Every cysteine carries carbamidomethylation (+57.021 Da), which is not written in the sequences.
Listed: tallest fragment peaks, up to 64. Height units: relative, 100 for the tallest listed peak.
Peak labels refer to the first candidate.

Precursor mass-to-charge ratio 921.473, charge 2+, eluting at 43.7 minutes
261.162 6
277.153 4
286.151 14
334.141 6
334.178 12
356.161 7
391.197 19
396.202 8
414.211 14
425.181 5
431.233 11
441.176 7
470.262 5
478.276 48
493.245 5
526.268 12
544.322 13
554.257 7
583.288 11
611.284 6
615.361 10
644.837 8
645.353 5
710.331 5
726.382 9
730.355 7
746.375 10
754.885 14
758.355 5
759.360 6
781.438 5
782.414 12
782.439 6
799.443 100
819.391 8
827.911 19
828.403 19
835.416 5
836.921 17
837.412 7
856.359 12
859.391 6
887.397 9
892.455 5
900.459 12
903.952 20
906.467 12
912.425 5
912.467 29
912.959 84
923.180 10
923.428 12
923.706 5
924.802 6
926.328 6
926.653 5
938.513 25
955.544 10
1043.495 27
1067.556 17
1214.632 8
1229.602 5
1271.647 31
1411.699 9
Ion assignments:
431.23: y3 +QQR
544.32: y4 +I
615.36: y5 +A
799.44: y7 +PS
955.54: y8 +R
478.28: y8^2+
644.84: y11^2+ +GFE
726.38: y12^2+ +Y
754.89: y13^2+ +G
334.18: b3 +GIY
391.20: b4 +G
554.26: b5 +Y
611.28: b6 +G
758.36: b7 +F
887.40: b8 +E
1043.50: b9 +R
1411.70: b13
286.15: y2-NH3
414.21: y3-NH3
781.44: y7-H2O
782.41: y7-NH3
938.51: y8-NH3
1067.56: y9-NH3
1214.63: y10-NH3
1271.65: y11-NH3
746.38: y13-NH3^2+
827.91: y14-NH3^2+
526.27: a5
583.29: a6
730.36: a7
912.47: precursor-H2O^2+
912.96: precursor-NH3^2+
277.15: IY internal
334.14: GFE internal
425.18: GYGF internal
441.18: YGYG internal
Putative peptide: GIYGYGFERPSAIQQR
Confidence in the match: 0.99
Other candidates: none found
Calculated monoisotopic mass: 1840.9220 Da; Intensity explained: 74%; Cleavages seen: 10 of 15; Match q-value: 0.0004; Precursor neutral mass: 1840.931 Da

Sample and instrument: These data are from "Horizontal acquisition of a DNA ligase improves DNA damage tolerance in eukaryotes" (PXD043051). organism=Adineta vaga. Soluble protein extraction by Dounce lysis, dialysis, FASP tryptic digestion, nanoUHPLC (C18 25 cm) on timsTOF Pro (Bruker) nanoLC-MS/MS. Recorded for this sample: material: whole animal soluble protein extract. Enzymatic digestion was performed using trypsin. Instrument used: timsTOF Pro.